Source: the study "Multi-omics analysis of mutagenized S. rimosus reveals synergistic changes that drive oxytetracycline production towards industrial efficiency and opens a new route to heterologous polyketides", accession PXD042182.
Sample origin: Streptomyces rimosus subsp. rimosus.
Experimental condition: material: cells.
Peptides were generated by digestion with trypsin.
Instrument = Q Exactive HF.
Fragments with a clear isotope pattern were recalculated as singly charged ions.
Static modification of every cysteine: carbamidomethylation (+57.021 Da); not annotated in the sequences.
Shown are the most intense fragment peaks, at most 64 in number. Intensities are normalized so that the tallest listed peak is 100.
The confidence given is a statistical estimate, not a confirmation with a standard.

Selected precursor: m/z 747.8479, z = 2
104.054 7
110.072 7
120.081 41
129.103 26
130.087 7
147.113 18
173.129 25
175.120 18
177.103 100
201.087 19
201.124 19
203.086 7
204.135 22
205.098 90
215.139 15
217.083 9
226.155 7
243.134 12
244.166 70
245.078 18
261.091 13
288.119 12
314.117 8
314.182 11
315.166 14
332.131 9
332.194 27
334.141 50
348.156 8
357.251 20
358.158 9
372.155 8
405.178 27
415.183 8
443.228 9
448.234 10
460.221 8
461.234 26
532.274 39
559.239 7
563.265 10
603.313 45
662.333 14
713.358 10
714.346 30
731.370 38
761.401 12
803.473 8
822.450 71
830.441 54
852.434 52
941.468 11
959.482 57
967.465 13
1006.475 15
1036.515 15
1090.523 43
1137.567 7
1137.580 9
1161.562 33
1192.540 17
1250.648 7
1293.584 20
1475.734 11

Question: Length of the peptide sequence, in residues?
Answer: Its length is 14 residues.

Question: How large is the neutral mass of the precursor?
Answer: Multiplying (m/z − 1.00728) by 2 gives a neutral mass of 1493.681 Da.

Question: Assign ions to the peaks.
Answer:
147.113 → y1 +K
204.135 → y2 +G
332.194 → y3 +Q
461.234 → y4 +E
532.274 → y5 +A
603.313 → y6 +A
731.370 → y7 +Q
830.441 → y8 +V
959.482 → y9 +E
1090.523 → y10 +M
1161.562 → y11 +A
205.098 → b2 +GF
334.141 → b3 +E
405.178 → b4 +A
129.103 → y1-H2O
130.087 → y1-NH3
314.182 → y3-H2O
315.166 → y3-NH3
443.228 → y4-H2O
713.358 → y7-H2O
714.346 → y7-NH3
941.468 → y9-H2O
177.103 → a2
201.087 → internal-EA
203.086 → internal-AM
261.091 → internal-ME
314.117 → internal-EAM-H2O
332.131 → internal-EAM
348.156 → internal-FEA
104.054 → Imm-M
120.081 → Imm-F

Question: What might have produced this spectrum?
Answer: GFEAMEVQAAEQGK - confident

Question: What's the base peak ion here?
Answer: Ion: a2. m/z: 177.103. Corresponds to the first 2 residues (GF), charge 1+, minus CO.

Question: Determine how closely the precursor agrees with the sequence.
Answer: The calculated m/z comes out at 747.8483, for an error of -0.5 ppm.

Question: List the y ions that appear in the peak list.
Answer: y1, y2, y3, y4, y5, y6, y7, y8, y9, y10 and y11.

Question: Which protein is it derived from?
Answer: 2-isopropylmalate synthase (leuA3, A0ABY3Z7C7), residues 373 to 386.